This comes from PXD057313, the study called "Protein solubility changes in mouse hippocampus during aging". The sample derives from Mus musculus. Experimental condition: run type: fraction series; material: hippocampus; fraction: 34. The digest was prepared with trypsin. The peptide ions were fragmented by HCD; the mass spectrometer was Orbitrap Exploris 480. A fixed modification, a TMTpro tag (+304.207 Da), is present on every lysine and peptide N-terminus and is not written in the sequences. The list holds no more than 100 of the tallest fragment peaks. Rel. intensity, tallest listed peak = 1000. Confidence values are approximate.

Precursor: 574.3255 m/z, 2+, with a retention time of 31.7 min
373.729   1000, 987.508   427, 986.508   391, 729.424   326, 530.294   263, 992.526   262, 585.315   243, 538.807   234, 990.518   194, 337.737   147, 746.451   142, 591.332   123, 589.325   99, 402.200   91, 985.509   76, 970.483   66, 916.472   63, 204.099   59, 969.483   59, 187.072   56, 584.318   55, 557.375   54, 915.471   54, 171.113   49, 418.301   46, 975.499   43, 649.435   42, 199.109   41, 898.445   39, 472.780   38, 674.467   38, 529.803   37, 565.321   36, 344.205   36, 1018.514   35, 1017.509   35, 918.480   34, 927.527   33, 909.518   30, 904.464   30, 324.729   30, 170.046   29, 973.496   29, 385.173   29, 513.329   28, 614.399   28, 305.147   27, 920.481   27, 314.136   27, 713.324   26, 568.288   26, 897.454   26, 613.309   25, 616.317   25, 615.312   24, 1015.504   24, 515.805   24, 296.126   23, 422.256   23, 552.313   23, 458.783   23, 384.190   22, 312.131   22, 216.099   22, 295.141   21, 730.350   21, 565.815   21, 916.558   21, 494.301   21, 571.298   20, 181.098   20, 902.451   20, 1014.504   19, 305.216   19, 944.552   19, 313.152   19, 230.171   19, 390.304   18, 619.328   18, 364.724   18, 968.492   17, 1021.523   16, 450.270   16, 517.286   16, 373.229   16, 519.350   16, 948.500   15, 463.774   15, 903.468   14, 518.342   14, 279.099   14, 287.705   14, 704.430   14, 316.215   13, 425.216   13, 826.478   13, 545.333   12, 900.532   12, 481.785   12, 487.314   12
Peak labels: 204.10 y2 +NA, 305.15 y3 +T, 402.20 y4 +P, 730.35 y7 +RGD, 418.30 b1 +L, 746.45 b4 +RGD, 373.73 b4^2+, 422.26 b5^2+ +P, 944.55 b6 +T, 472.78 b6^2+, 529.80 b7^2+ +N, 187.07 y2-NH3, 384.19 y4-H2O, 385.17 y4-NH3, 713.32 y7-NH3, 557.38 b2-NH3, 614.40 b3-NH3, 729.42 b4-NH3, 364.72 b4-H2O^2+, 826.48 b5-NH3, 927.53 b6-NH3, 463.77 b6-H2O^2+, 390.30 a1, 916.56 a6, 565.32 parent-H2O^2+, 565.82 parent-NH3^2+, 295.14 int. PTN-H2O, 296.13 int. DPT-H2O, 313.15 int. PTN, 314.14 int. DPT, 305.22 cleaved tag
Peptide call: LRGDPTNA
P(correct): 0.98
Modified residues: only the fixed ones
Elemental formula: C42[13C]7H83N13[15N]2O16
Calculated mass: 1146.6318 Da
Precursor error: +4.1 ppm
Share of listed intensity explained: 37%
Bonds covered: 5 of 7
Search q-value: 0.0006
Species: Mus musculus
Observed mass: 1146.636 Da